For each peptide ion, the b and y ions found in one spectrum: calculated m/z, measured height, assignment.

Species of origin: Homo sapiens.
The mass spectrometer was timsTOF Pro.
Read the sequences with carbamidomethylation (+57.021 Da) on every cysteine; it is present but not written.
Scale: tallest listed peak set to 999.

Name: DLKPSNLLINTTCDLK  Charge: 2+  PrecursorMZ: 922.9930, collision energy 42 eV
357.213 276 b3
375.224 299 y3
454.266 494 b4
535.254 115 y4
541.298 999 b5
737.350 241 y6
768.425 115 b7
851.393 230 y7
881.509 517 b8
964.477 276 y8
994.593 276 b9
1077.561 241 y9
1488.773 551 y13

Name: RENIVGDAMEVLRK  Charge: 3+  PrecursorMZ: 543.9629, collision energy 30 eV
286.151 568 b2
303.214 75 y2
306.677 668 b5++
388.228 287 y6++
400.194 861 b3
416.298 431 y3
423.747 393 y7++
481.260 156 y8++
509.771 718 y9++
513.278 999 b4
515.366 699 y4
558.261 350 b10++
559.305 244 y10++
612.346 612 b5
644.409 687 y5
669.368 643 b6
775.449 537 y6
784.395 562 b7
846.487 518 y7
855.432 687 b8
961.514 69 y8
1018.535 325 y9
1117.603 62 y10

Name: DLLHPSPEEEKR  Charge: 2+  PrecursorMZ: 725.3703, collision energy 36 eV
303.214 177 y2
432.257 143 y3
479.261 992 b4
561.299 265 y4
576.314 279 b5
663.346 163 b6
690.342 136 y5
787.394 367 y6
874.427 143 y7
889.441 136 b8
971.479 999 y8
1108.538 347 y9
1147.527 258 b10

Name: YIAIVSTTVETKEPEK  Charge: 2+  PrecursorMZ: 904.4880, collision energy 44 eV
277.155 684 b2
348.192 999 b3
373.208 763 y3
461.276 858 b4
502.251 181 y4
560.344 275 b5
630.346 519 y5
647.376 79 b6
731.393 315 y6
748.424 322 b7
849.472 165 b8
860.436 480 y7
959.504 393 y8
1060.552 165 y9
1161.600 181 y10
1248.632 425 y11
1347.700 322 y12
1460.784 79 y13
1532.821 189 b14

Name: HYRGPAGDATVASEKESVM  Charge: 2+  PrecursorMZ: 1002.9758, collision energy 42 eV
301.130 838 b2
457.231 741 b3
514.252 660 b4
593.296 419 y5
682.342 177 b6
809.371 387 y7
854.390 693 b8
880.408 354 y8
979.477 886 y9
1125.544 999 b11
1196.581 838 b12

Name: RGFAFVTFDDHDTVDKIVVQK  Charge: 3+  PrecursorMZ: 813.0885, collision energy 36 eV
275.171 510 y2
374.240 521 y3
432.235 271 b4
473.308 109 y4
572.832 304 y10++
579.304 423 b5
586.392 554 y5
641.362 890 y11++
647.304 119 b11++
678.372 413 b6
698.875 771 y12++
704.818 956 b12++
714.487 434 y6
755.341 413 b13++
756.389 423 y13++
779.420 652 b7
804.876 500 b14++
829.514 109 y7
829.923 293 y14++
862.389 521 b15++
926.437 999 b16++
926.488 391 b8
928.583 250 y8
929.981 554 y16++
982.979 608 b17++
1029.630 717 y9
1032.513 315 b18++
1041.515 478 b9
1082.047 239 b19++
1146.076 119 b20++
1156.542 543 b10